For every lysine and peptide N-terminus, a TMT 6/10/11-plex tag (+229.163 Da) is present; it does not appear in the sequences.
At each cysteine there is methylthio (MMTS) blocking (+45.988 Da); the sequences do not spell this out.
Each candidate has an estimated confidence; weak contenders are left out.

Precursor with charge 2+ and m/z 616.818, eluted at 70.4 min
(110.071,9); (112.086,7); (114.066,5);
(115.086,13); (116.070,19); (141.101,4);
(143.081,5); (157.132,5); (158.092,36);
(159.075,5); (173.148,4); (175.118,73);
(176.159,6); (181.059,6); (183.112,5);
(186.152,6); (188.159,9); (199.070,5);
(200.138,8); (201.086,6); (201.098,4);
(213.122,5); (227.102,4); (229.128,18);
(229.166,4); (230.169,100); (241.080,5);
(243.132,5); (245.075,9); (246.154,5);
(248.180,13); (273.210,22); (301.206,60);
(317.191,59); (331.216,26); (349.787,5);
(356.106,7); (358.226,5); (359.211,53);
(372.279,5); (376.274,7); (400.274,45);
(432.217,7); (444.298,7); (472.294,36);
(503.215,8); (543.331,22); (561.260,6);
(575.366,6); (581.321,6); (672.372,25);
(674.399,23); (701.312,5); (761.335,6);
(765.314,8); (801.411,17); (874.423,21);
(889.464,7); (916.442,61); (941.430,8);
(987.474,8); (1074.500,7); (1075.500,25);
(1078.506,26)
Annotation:
* 112.086 = imm. R-NH3
* 115.086 = int AA-CO
* 143.081 = int AA
* 158.092 = y1-NH3+
* 175.118 = y1+
* 201.086 = int AE
* 229.128 = y2-NH3+
* 230.169 = whole tag
* 245.075 = int ED
* 246.154 = y2+
* 317.191 = y3+
* 331.216 = a1+
* 359.211 = b1+
* 432.217 = y4+
* 444.298 = a2+
* 472.294 = b2+
* 543.331 = b3+
* 561.260 = y5+
* 672.372 = b4+
* 761.335 = y7+
* 801.411 = b5+
* 874.423 = y8+
* 916.442 = b6+
* 987.474 = b7+
Peptide matches: {"ELAEEDAAR": "99%"}
Bond coverage: 8 of 8
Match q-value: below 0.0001
From protein: Plectin (Plec, P30427)
Protein positions: 1958-1966
Protein's organism: Rattus norvegicus
Order taken from the database: none

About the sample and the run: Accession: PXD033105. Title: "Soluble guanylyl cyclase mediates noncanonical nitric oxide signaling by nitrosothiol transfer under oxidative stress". Organisms in this study: Mus musculus and Rattus norvegicus. Proteins were subjected to digestion with trypsin. Spectra from Q Exactive HF.